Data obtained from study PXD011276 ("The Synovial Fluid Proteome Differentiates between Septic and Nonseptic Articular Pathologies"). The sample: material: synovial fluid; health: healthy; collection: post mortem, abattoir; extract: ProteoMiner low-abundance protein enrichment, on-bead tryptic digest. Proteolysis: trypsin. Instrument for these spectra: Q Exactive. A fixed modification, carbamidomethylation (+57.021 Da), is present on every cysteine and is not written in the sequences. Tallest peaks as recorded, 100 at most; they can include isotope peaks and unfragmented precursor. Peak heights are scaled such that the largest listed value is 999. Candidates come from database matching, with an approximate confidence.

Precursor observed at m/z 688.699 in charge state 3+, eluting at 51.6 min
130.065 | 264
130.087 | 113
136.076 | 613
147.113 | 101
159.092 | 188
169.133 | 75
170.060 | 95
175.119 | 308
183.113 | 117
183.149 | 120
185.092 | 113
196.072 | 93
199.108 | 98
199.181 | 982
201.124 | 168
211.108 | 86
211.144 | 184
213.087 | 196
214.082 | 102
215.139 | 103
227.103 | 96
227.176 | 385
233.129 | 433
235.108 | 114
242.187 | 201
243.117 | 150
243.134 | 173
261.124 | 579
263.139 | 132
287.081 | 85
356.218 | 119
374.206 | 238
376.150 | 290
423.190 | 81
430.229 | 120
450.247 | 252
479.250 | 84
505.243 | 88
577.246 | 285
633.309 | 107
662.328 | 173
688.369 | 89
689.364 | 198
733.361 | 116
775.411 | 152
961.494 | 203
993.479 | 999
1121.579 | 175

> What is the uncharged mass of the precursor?
Multiplying (m/z − 1.00728) by 3 gives a neutral mass of 2063.075 Da.

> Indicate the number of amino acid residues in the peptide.
Peptide length = 17 residues.

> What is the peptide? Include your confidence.
LLEVDPYLKPYAPDFQR
Estimated confidence: 99%
Alternatives: nothing close

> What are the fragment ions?
136.076,Y immonium
175.119,y1+
185.092,internal DP-CO
199.181,a2+
213.087,internal DP
215.139,internal LE-CO
227.176,b2+
233.129,internal PY-CO
235.108,internal YA
242.187,internal LK
243.134,internal LE
261.124,internal PY
356.218,b3+
374.206,internal PYL
376.150,internal DPY
450.247,y3+
662.328,y5+
733.361,y6+
993.479,y8+
1121.579,y9+

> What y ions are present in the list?
y1, y3, y5, y6, y8 and y9.

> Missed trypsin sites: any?
None were missed.